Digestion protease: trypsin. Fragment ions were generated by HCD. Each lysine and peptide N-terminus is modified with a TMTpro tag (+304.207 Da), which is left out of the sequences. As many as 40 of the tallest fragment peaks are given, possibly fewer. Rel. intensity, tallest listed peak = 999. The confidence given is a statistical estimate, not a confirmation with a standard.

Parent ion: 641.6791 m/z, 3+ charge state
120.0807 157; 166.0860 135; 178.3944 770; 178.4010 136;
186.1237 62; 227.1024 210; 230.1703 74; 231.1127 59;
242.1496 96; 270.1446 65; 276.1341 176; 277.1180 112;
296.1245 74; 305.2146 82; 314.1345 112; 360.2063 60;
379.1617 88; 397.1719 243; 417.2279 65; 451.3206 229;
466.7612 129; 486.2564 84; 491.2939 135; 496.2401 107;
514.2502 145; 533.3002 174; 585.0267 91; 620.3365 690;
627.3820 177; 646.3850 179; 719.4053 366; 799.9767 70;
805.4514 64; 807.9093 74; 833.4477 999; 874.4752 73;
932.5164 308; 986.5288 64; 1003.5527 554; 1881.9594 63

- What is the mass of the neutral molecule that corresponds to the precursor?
  In daltons, 1922.015, from (m/z − 1.00728) × 3.

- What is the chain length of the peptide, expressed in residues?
  The peptide is 14 residues long.

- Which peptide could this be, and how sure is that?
  WEVNVAPESTVLQF, probability 99%

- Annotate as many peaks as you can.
  immonium F at 120.08, y1 at 166.09, int(PE) at 227.10, int(LQ) at 242.15, y2-H2O at 276.13, y2-NH3 at 277.12, int(PES-H2O) at 296.12, intact tag at 305.21, int(PES) at 314.13, b1 at 491.29, int(PESTV) at 514.25, b2 at 620.34, b3 at 719.41, a4 at 805.45, b4 at 833.45, b5 at 932.52, b6-NH3 at 986.53, b6 at 1003.55

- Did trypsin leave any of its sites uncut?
  Count: 0.

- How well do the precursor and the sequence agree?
  Calc. m/z 641.6776, error +2.3 ppm.

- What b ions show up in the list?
  b1, b2, b3, b4, b5 and b6.

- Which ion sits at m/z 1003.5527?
  m/z 1003.5527 is b6: the first 6 residues (WEVNVA), charge 1+.